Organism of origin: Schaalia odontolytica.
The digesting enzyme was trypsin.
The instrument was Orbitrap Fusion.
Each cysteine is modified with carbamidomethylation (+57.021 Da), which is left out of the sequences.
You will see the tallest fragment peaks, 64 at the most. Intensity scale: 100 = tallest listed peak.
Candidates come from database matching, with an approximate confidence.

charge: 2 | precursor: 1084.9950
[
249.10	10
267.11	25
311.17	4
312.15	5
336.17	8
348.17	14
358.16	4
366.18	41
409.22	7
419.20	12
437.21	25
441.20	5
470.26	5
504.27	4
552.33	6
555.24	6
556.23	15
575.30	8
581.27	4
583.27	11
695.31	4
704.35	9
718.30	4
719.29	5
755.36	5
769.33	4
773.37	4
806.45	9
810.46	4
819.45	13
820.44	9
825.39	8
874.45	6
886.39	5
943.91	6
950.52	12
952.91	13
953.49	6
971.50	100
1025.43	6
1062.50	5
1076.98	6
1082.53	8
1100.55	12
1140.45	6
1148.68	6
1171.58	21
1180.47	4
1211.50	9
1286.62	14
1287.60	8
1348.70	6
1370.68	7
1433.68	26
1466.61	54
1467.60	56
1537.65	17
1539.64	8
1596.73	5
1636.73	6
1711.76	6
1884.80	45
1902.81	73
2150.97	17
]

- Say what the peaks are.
  b3-H2O+ (311.17); b3-NH3+ (312.15); internal IED (358.16); b4-NH3+ (441.20); y4+ (504.27); b5-H2O+ (555.24); b5-NH3+ (556.23); y5+ (575.30); internal PGLEAD (583.27); y6+ (704.35); b6-H2O+ (718.30); b6-NH3+ (719.29); y8+ (874.45); y9-H2O+ (953.49); y9+ (971.50); y10-H2O+ (1082.53); y10+ (1100.55); y11+ (1171.58); b10-H2O+ (1180.47); y12+ (1286.62); y13+ (1433.68); y15+ (1711.76)

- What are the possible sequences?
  {"QSIEDYFDAEPGLEADLEK": "99%"}

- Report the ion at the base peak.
  Peak m/z 971.50 -> y9+: the last 9 residues (PGLEADLEK), charge 1+.

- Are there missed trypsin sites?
  No missed cleavages.

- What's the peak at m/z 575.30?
  Identity of m/z 575.30: y5+ - the last 5 residues (ADLEK), charge 1+.

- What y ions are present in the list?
  y4, y5, y6, y8, y9, y10, y11, y12, y13 and y15.